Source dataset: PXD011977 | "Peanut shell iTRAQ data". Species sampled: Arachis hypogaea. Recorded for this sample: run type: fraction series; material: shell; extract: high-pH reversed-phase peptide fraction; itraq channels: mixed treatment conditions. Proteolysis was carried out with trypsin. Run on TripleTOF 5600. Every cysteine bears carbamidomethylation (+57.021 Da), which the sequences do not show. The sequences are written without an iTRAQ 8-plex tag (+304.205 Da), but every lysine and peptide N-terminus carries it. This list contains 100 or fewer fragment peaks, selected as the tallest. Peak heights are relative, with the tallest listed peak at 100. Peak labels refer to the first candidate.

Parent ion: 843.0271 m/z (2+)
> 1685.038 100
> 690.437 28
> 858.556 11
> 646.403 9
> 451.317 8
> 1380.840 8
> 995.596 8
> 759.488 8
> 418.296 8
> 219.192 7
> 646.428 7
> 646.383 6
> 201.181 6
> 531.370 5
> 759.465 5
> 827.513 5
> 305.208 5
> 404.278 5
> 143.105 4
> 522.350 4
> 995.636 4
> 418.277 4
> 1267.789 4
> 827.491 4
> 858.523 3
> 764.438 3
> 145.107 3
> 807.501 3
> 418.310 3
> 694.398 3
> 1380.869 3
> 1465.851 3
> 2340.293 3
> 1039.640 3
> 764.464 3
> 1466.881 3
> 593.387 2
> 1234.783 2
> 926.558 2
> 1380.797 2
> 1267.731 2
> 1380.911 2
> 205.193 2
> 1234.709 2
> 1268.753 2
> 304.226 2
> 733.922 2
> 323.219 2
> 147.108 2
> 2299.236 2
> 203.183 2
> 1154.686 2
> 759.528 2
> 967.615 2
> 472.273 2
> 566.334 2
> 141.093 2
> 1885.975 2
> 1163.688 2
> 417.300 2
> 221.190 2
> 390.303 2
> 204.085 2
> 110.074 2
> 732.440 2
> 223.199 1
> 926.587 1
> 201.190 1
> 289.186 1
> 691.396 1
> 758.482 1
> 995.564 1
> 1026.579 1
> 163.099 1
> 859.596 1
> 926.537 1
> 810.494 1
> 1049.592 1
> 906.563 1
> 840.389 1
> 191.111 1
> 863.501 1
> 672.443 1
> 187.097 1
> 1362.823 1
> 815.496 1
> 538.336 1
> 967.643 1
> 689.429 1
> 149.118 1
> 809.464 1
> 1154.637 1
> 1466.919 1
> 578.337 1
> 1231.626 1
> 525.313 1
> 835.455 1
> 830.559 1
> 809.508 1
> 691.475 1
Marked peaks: 390.303 [a1] | 418.296 [b1] | 451.317 [y1] | 522.350 [y2] | 531.370 [b2] | 593.387 [y3] | 646.403 [b3] | 690.437 [y4] | 759.488 [b4] | 827.513 [y5] | 830.559 [a5] | 858.556 [b5] | 926.558 [y6] | 967.615 [a6] | 995.636 [b6] | 1039.640 [y7] | 1154.686 [y8] | 1163.688 [b8] | 1267.789 [y9] | 1685.038 [precursor]
What it could be:
  LLDIVHPAAK [almost certain]
Formula: C64[13C]14H133N19[15N]2O19
Calculated mass: 1684.0497 Da
Share of listed intensity explained: 52%
Backbone bonds with an ion: 9 of 9
Order not fixed by the main ion series: none